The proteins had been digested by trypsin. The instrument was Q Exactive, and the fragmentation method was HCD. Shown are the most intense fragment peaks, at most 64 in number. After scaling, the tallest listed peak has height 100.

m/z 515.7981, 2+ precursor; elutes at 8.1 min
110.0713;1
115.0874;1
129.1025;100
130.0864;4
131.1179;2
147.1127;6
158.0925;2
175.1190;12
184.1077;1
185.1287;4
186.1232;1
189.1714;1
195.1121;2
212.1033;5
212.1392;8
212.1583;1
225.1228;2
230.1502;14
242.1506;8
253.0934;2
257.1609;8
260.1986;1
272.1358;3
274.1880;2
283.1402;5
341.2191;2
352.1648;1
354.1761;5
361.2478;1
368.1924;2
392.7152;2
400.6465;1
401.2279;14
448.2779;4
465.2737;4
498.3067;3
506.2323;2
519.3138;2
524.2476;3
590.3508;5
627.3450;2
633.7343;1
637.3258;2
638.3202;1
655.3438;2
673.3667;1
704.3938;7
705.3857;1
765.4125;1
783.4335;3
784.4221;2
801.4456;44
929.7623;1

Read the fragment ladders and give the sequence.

The precursor, m/z 515.7981 with charge state 2+, has neutral mass 1029.582 Da.

y series from the C-terminal end, starting value H2O + H+ (19.018):
y1 147.1127: +128.0949 = K
y2 260.1986: +113.0859 = L/I
y3 361.2478: +101.0492 = T
y4 448.2779: +87.0301 = S
y5 519.3138: +71.0359 = A
y6 590.3508: +71.0370 = A
y7 704.3938: +114.0430 = N
y8 801.4456: +97.0518 = P
From the final y ion to the full peptide (MH+): 229.14 = tentatively K + T, order unknown

Putting the steps together: [229.14 Da]PNAASTLK. This is not a full sequence. L stands for leucine or isoleucine, which have the same mass.

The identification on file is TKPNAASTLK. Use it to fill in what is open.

229.14 = TK (calculated 229.143)
Its calculated mass is 1029.582 Da, and the precursor gives 1029.582.

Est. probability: 99%
Marked peaks:
- 147.1127: y1
- 260.1986: y2
- 361.2478: y3
- 448.2779: y4
- 519.3138: y5
- 590.3508: y6
- 704.3938: y7
- 801.4456: y8
- 401.2279: y8²⁺
- 465.2737: y9²⁺
- 230.1502: b2
- 129.1025: y1-H2O
- 130.0864: y1-NH3
- 783.4335: y8-H2O
- 784.4221: y8-NH3
- 392.7152: y8-NH3²⁺
- 212.1392: b2-H2O
- 283.1402: PNA internal
- 354.1761: PNAA internal